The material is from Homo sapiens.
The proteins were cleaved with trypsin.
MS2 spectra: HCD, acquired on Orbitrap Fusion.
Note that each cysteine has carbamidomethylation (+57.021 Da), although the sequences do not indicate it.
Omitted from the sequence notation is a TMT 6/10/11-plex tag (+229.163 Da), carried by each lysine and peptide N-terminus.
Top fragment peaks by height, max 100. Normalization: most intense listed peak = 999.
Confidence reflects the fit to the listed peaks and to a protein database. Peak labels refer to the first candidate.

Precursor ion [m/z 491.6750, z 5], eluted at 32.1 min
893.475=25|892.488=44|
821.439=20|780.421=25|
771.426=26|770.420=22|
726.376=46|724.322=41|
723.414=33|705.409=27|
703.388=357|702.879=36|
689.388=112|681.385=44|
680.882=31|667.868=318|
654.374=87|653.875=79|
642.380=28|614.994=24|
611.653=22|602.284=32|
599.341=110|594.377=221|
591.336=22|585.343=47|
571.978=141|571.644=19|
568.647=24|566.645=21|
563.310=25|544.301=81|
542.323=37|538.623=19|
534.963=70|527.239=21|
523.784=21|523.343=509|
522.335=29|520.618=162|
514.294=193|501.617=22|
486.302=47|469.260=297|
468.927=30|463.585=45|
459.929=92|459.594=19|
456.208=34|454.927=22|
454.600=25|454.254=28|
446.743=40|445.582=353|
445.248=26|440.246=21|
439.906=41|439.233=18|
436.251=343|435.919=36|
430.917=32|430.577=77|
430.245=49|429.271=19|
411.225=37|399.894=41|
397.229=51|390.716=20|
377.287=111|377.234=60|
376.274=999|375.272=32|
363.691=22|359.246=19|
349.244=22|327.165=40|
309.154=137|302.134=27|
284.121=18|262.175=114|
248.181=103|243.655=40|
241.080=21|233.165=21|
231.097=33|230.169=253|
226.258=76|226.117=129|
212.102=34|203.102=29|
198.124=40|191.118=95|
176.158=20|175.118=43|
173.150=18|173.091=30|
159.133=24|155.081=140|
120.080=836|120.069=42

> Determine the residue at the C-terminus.
That is lysine (K).

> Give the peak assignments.
376.27 → y1
523.34 → y2
262.18 → y2++
594.38 → y3
723.41 → y4
377.23 → b1
514.29 → b2
726.38 → b4
363.69 → b4++
542.32 → b5++
599.34 → b6++
399.89 → b6+++
667.87 → b7++
445.58 → b7+++
703.39 → b8++
469.26 → b8+++
501.62 → b9+++
780.42 → b10++
520.62 → b10+++
544.30 → b11+++
359.25 → y1-NH3
705.41 → y4-H2O
771.43 → b10-H2O++
349.24 → a1
486.30 → a2
155.08 → internal-PG
173.09 → internal-AT
203.10 → internal-TE-CO
226.12 → internal-APG
231.10 → internal-TE
284.12 → internal-ATE-H2O
302.13 → internal-ATE
327.17 → internal-PGAT
456.21 → internal-PGATE
821.44 → internal-PDKNH
120.08 → F immonium
230.17 → whole tag

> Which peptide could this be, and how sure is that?
FHPDKNHAPGATEAFK
Reliability: 0.99

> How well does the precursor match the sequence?
The computed m/z is 491.6758; the error is therefore -1.5 ppm.

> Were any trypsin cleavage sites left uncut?
Cleavage did not occur after K5; the total is 1.

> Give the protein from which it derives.
DnaJ homolog subfamily B member 12 (DNAJB12, Q9NXW2), residues 137 to 152.